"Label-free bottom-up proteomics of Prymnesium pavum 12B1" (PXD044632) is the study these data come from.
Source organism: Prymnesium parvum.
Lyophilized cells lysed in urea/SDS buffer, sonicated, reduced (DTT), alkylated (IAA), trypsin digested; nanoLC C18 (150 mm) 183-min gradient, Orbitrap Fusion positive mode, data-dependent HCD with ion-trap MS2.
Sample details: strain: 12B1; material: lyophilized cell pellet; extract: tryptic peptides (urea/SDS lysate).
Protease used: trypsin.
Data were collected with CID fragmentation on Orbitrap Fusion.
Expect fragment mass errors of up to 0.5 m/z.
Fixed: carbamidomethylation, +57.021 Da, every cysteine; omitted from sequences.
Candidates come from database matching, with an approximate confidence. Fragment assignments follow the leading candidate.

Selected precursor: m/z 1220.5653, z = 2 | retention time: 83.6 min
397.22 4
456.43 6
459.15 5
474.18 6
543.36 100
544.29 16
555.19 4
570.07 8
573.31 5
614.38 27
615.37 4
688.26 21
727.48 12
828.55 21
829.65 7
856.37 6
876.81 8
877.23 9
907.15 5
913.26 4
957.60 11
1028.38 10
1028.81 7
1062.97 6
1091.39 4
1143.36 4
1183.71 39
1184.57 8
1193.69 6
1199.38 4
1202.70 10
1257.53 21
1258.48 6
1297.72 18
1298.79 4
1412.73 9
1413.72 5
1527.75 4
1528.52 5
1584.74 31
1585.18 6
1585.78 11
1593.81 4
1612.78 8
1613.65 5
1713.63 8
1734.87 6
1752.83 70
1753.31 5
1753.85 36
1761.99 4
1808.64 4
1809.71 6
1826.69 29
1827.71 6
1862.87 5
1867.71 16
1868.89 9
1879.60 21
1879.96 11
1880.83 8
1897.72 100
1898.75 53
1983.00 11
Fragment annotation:
mz,ion
543.36,y5
614.38,y6 +A
727.48,y7 +L
828.55,y8 +T
957.60,y9 +E
1183.71,y11 +PE
1297.72,y12 +N
1412.73,y13 +D
1527.75,y14 +D
1584.74,y15 +G
1752.83,y17 +PA
877.23,y17^2
1867.71,y18 +D
1983.00,y19 +D
1062.97,y21^2 +AA
573.31,b6
688.26,b7 +D
856.37,b9 +PA
913.26,b10 +G
1028.38,b11 +D
1143.36,b12 +D
1257.53,b13 +N
1612.78,b16 +PEE
1713.63,b17 +T
1826.69,b18 +L
1897.72,b19 +A
1734.87,y17-18
555.19,b6-18
1808.64,b18-18
1809.71,b18-17
544.29,y5 M+1
615.37,y6 M+1
829.65,y8 M+1
1184.57,y11 M+1
1258.48,b13 M+1
1298.79,y12 M+1
1413.72,y13 M+1
1613.65,b16 M+1
1827.71,b18 M+1
1868.89,y18 M+1
1898.75,b19 M+1
Match: VSEAADDPAGDDNPEETLAPSIVK
Confidence: very strong
Lower-ranked matches: nothing close
Molecular formula: C102H162N26O43
Calculated mass: 2439.1289 Da
Mass error: -5.3 ppm
Source protein: Uncharacterized protein (AB1Y20_014450, A0AB34IGC9)
Location: 65-88
Neutral mass: 2439.116 Da
Order taken from the database: V1-E3, P8-A9, P14-E15, P20-K24